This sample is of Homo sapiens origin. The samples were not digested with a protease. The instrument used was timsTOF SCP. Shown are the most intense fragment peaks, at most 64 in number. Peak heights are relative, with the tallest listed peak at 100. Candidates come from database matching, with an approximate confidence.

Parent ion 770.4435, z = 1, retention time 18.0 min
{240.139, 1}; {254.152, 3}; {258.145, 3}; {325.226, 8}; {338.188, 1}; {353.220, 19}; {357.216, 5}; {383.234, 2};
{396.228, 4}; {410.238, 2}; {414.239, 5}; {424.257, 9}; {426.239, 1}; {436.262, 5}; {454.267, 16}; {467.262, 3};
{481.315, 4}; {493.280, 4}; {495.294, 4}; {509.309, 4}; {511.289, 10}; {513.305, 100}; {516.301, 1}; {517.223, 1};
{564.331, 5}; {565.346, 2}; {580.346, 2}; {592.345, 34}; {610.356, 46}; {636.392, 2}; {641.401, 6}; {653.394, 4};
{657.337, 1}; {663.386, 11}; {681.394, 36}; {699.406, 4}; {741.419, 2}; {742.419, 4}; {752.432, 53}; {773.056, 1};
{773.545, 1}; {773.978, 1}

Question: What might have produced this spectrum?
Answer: EKPVGVAA (secure, 99%)

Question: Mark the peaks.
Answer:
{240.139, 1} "n/a"; {254.152, 3} "internal PVG"; {258.145, 3} "b2"; {325.226, 8} "internal KPV"; {338.188, 1} "n/a"; {353.220, 19} "internal PVGV"; {357.216, 5} "n/a"; {383.234, 2} "n/a";
{396.228, 4} "n/a"; {410.238, 2} "n/a"; {414.239, 5} "n/a"; {424.257, 9} "internal PVGVA"; {426.239, 1} "n/a"; {436.262, 5} "n/a"; {454.267, 16} "b4"; {467.262, 3} "n/a";
{481.315, 4} "n/a"; {493.280, 4} "b5-H2O"; {495.294, 4} "n/a"; {509.309, 4} "n/a"; {511.289, 10} "b5"; {513.305, 100} "y6"; {516.301, 1} "n/a"; {517.223, 1} "n/a";
{564.331, 5} "n/a"; {565.346, 2} "n/a"; {580.346, 2} "n/a"; {592.345, 34} "b6-H2O"; {610.356, 46} "b6"; {636.392, 2} "n/a"; {641.401, 6} "y7"; {653.394, 4} "a7";
{657.337, 1} "n/a"; {663.386, 11} "b7-H2O"; {681.394, 36} "b7"; {699.406, 4} "n/a"; {741.419, 2} "n/a"; {742.419, 4} "n/a"; {752.432, 53} "parent-H2O"; {773.056, 1} "n/a";
{773.545, 1} "n/a"; {773.978, 1} "n/a"

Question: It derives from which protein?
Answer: Genetic suppressor element 1 (GSE1, Q14687), residues 931 to 938.

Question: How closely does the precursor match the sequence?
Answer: Expected m/z 770.4407; deviation +3.7 ppm.

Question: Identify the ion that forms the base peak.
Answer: Identity of m/z 513.305: y6 - the last 6 residues (PVGVAA), charge 1+.